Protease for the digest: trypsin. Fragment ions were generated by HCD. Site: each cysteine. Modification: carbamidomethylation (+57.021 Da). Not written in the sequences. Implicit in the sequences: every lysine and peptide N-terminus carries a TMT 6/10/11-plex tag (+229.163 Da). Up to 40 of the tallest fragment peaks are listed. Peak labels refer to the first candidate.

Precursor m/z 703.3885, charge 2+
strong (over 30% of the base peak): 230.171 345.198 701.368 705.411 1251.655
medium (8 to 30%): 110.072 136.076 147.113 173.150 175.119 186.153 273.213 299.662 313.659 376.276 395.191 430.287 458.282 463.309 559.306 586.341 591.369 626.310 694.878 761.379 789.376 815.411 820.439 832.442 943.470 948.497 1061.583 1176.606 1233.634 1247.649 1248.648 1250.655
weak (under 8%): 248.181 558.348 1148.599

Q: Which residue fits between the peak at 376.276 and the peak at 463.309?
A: A difference of 87.033 is observed; it matches serine (S), residue mass 87.032.

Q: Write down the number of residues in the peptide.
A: 8 amino acid residues.

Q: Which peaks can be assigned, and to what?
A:
- 376.276: y(1)+ +K
- 463.309: y(2)+ +S
- 591.369: y(3)+ +Q
- 705.411: y(4)+ +N
- 820.439: y(5)+ +D
- 948.497: y(6)+ +Q
- 1061.583: y(7)+ +L
- 345.198: b(1)+ +D
- 458.282: b(2)+ +L
- 586.341: b(3)+ +Q
- 701.368: b(4)+ +D
- 815.411: b(5)+ +N
- 943.470: b(6)+ +Q
- 430.287: a(2)+
- 558.348: a(3)+
- 694.878: precursor-NH3++
- 230.171: tag ion

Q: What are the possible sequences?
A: DLQDNQSK
Confidence in the match: 99%
Alternatives: none

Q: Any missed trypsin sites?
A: Missed sites: 0.

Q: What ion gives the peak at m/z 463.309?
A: mz=463.309; ion=y(2)+; description=the last 2 residues (SK), charge 1+

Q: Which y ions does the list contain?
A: y1, y2, y3, y4, y5, y6 and y7.